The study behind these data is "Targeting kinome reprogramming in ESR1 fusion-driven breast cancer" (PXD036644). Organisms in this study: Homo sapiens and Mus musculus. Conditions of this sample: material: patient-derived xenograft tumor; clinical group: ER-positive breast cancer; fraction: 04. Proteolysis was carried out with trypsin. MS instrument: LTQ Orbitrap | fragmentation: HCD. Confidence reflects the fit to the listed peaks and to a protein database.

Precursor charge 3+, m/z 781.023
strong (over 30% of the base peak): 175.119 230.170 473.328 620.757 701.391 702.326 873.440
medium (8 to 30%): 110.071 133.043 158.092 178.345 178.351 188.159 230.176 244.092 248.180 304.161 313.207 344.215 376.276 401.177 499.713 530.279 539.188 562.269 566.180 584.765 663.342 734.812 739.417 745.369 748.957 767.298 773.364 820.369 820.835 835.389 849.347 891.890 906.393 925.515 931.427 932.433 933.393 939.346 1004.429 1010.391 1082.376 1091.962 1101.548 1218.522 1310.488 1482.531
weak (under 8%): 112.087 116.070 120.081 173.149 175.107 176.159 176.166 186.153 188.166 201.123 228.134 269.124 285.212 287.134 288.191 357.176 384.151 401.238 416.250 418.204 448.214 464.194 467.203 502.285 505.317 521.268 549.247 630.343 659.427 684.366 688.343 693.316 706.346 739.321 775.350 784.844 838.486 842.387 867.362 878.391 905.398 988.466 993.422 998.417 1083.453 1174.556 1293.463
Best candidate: (tmt)-NGEGDAC(cam)AVDIDGDGILNER with a sodium ion in place of a proton (+21.982 Da) (unlocalised)
Conf.: 90%
Protein match: Thrombospondin-1 (Thbs1, P35441)
Protein's organism: Mus musculus
Fragment ions:
m/z 175.119: y1
m/z 304.161: y2
m/z 418.204: y3
m/z 701.391: y6
m/z 873.440: y8
m/z 988.466: y9
m/z 1101.548: y10
m/z 784.844: y14(2+)
m/z 820.369: y15(2+)
m/z 906.393: y17(2+)
m/z 344.215: b1
m/z 401.238: b2
m/z 530.279: b3
m/z 702.326: b5
m/z 773.364: b6
m/z 933.393: b7
m/z 1004.429: b8
m/z 158.092: y1-NH3
m/z 287.134: y2-NH3
m/z 401.177: y3-NH3
m/z 684.366: y6-NH3
m/z 502.285: a3
m/z 745.369: a6
m/z 905.398: a7
m/z 775.350: p-NH3(3+)
m/z 244.092: int GEG
m/z 357.176: int LNE
m/z 112.087: imm(R-NH3)
m/z 133.043: imm(C(cam))
m/z 230.170: cleaved tag